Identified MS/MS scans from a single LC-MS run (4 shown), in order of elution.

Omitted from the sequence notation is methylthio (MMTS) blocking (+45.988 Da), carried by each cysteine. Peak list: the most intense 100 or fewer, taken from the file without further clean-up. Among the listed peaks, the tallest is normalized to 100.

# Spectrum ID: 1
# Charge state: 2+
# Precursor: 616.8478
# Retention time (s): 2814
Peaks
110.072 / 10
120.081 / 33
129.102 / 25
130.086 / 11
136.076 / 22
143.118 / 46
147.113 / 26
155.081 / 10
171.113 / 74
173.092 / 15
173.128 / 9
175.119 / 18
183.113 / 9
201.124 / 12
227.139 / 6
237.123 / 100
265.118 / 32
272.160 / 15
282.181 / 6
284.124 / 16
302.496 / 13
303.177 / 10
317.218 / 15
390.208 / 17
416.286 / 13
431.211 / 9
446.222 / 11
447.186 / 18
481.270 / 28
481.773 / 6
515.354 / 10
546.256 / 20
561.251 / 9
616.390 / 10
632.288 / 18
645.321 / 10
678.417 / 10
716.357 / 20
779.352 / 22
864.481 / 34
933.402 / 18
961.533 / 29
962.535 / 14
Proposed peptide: VATPGEYVVAVK
Probability: 99%
Chemical formula: C57H93N13O17; Monoisotopic mass: 1231.6812 Da; Order taken from the database: V1-A2, G5-E6, A10-V11
Assigned peaks:
m/z 147.113: y1
m/z 317.218: y3
m/z 416.286: y4
m/z 515.354: y5
m/z 678.417: y6
m/z 864.481: y8
m/z 961.533: y9
m/z 481.270: y9^2
m/z 171.113: b2
m/z 272.160: b3
m/z 129.102: y1-H2O
m/z 130.086: y1-NH3
m/z 143.118: a2
m/z 155.081: int(PG)
m/z 173.092: int(AT)
m/z 284.124: int(PGE)
m/z 447.186: int(PGEY)
m/z 546.256: int(PGEYV)
m/z 645.321: int(PGEYVV)
m/z 136.076: imm Y
m/z 481.773: y9^2 M+1
m/z 962.535: y9 M+1

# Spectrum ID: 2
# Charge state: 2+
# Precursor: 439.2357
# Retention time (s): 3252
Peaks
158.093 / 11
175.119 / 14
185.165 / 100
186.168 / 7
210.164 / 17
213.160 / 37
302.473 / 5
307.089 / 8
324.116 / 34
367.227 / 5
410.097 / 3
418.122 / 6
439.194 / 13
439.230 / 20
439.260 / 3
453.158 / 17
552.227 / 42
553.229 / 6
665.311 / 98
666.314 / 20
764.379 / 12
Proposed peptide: LVIVECR
Probability: 99%
Chemical formula: C37H68N10O10S2; Monoisotopic mass: 876.4561 Da; Order taken from the database: none
Assigned peaks:
m/z 175.119: y1
m/z 324.116: y2
m/z 453.158: y3
m/z 552.227: y4
m/z 665.311: y5
m/z 764.379: y6
m/z 213.160: b2
m/z 158.093: y1-NH3
m/z 307.089: y2-NH3
m/z 185.165: a2
m/z 186.168: a2 M+1
m/z 553.229: y4 M+1
m/z 666.314: y5 M+1

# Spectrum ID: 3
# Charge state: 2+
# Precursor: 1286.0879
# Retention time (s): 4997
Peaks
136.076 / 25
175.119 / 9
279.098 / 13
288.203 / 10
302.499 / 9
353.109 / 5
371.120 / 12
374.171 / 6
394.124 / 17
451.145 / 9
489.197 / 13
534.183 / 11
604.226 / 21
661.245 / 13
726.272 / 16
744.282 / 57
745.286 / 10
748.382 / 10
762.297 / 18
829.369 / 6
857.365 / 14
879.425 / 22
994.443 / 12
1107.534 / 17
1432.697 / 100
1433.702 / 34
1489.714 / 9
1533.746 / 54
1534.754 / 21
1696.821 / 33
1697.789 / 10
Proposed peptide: (pyro)-QVYDDGTLYTPEVLDMTTEELR
Probability: 99%
Chemical formula: C112H171N25O42S; Monoisotopic mass: 2570.1734 Da; Order taken from the database: Q1-Y3, P11-V13, T17-E20
Assigned peaks:
m/z 175.119: y1
m/z 288.203: y2
m/z 748.382: y6
m/z 879.425: y7
m/z 994.443: y8
m/z 1107.534: y9
m/z 1432.697: y12
m/z 1533.746: y13
m/z 1696.821: y14
m/z 374.171: b3
m/z 489.197: b4
m/z 604.226: b5
m/z 661.245: b6
m/z 762.297: b7
m/z 744.282: b7-H2O
m/z 857.365: b8-H2O
m/z 279.098: int(YD)
m/z 394.124: int(YDD)
m/z 451.145: int(YDDG)
m/z 136.076: imm Y
m/z 745.286: b7-H2O M+1
m/z 1433.702: y12 M+1
m/z 1534.754: y13 M+1

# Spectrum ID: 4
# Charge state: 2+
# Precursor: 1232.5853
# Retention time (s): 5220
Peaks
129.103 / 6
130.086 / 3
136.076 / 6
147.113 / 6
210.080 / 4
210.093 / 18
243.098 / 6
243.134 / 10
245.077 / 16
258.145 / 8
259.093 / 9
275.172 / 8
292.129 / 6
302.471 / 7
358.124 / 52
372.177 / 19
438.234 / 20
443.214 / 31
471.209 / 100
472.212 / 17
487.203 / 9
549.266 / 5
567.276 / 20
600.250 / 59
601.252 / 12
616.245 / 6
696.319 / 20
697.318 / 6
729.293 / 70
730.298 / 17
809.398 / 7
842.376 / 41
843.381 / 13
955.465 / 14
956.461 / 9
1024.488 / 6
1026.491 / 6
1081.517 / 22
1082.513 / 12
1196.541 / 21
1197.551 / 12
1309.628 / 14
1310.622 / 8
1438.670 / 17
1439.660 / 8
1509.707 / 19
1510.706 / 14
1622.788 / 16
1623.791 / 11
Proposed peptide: (ac)-AEDIEEILAEIDGSQIEEYQK
Probability: 99%
Chemical formula: C106H166N24O43; Monoisotopic mass: 2463.1541 Da; Order taken from the database: A1-E2, S14-Q15
Assigned peaks:
m/z 147.113: y1
m/z 275.172: y2
m/z 438.234: y3
m/z 567.276: y4
m/z 696.319: y5
m/z 809.398: y6
m/z 1024.488: y8
m/z 1081.517: y9
m/z 1196.541: y10
m/z 1309.628: y11
m/z 1438.670: y12
m/z 1509.707: y13
m/z 1622.788: y14
m/z 243.098: b2
m/z 358.124: b3
m/z 471.209: b4
m/z 600.250: b5
m/z 729.293: b6
m/z 842.376: b7
m/z 955.465: b8
m/z 1026.491: b9
m/z 129.103: y1-H2O
m/z 130.086: y1-NH3
m/z 258.145: y2-NH3
m/z 549.266: y4-H2O
m/z 443.214: a4
m/z 243.134: int(IE)
m/z 245.077: int(ED)
m/z 259.093: int(EE)
m/z 292.129: int(YQ)
m/z 372.177: int(IEE)
m/z 487.203: int(EDIE)
m/z 136.076: imm Y
m/z 472.212: b4 M+1
m/z 601.252: b5 M+1
m/z 697.318: y5 M+1
m/z 730.298: b6 M+1
m/z 843.381: b7 M+1
m/z 956.461: b8 M+1
m/z 1082.513: y9 M+1
m/z 1197.551: y10 M+1
m/z 1310.622: y11 M+1
m/z 1510.706: y13 M+1
m/z 1623.791: y14 M+1

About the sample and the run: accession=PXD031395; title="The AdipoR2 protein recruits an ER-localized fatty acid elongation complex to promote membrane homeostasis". Species listed for the study: Caenorhabditis elegans and Homo sapiens. Enzyme used for proteolysis: trypsin. Ions fragmented via HCD.